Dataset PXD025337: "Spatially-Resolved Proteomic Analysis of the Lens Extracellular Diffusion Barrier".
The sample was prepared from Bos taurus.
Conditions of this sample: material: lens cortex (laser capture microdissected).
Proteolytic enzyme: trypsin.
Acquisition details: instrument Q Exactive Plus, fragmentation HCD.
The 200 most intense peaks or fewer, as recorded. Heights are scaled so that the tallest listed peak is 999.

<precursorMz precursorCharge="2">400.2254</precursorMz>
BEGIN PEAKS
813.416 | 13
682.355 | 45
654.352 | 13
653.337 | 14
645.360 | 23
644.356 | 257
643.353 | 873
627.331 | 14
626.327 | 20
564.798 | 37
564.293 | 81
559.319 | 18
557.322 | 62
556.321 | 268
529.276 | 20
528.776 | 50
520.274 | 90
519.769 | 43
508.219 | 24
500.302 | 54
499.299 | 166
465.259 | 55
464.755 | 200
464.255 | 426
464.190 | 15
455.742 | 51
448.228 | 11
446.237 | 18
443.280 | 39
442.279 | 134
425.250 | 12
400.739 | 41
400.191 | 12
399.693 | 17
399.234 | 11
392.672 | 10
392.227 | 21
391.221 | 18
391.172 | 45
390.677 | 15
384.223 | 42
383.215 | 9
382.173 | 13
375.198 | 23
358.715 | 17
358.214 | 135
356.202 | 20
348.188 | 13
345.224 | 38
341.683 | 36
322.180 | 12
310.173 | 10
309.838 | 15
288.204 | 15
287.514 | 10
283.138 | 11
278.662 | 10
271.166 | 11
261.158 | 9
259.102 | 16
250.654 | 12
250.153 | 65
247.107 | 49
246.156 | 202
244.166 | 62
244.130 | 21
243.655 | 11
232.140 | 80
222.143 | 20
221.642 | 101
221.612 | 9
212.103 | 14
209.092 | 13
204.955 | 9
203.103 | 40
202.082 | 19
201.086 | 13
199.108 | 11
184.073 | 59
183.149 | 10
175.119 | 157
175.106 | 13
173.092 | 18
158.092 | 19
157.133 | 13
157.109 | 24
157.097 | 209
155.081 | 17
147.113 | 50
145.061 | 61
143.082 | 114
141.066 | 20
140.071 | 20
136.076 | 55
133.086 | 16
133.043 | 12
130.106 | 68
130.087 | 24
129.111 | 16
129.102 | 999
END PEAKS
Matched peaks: [(129.102, "a2"), (130.106, "a2 isotope"), (145.061, "int. SG"), (155.081, "int. GP"), (157.097, "b2"), (157.109, "y1-H2O"), (158.092, "y1-NH3"), (175.119, "y1"), (184.073, "int. SGG-H2O"), (202.082, "int. SGG"), (212.103, "int. GGP"), (221.642, "y4++"), (222.143, "y4++ isotope"), (232.140, "y2"), (244.130, "b3"), (250.153, "y5++"), (250.654, "y5++ isotope"), (278.662, "y6++"), (283.138, "b4-H2O"), (322.180, "y7++"), (345.224, "y3"), (391.221, "parent-H2O++"), (425.250, "y4-NH3"), (442.279, "y4"), (443.280, "y4 isotope"), (499.299, "y5"), (500.302, "y5 isotope"), (556.321, "y6"), (557.322, "y6 isotope"), (626.327, "y7-NH3"), (627.331, "y7-NH3 isotope"), (643.353, "y7"), (644.356, "y7 isotope"), (645.360, "y7 2nd isotope")]
Call: GVSGGPLGR [high]
Modifications: none
Elemental formula: C33H58N12O11
Calculated monoisotopic mass: 798.4348 Da
Precursor error: +1.8 ppm
Matched intensity: 60%
Bond coverage: 7 of 8
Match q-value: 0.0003
Source protein: Glutathione S-transferase (LOC783879, F6QEM8)
Position in protein: 12-20
Protein's organism: Bos taurus
Observed mass: 798.436 Da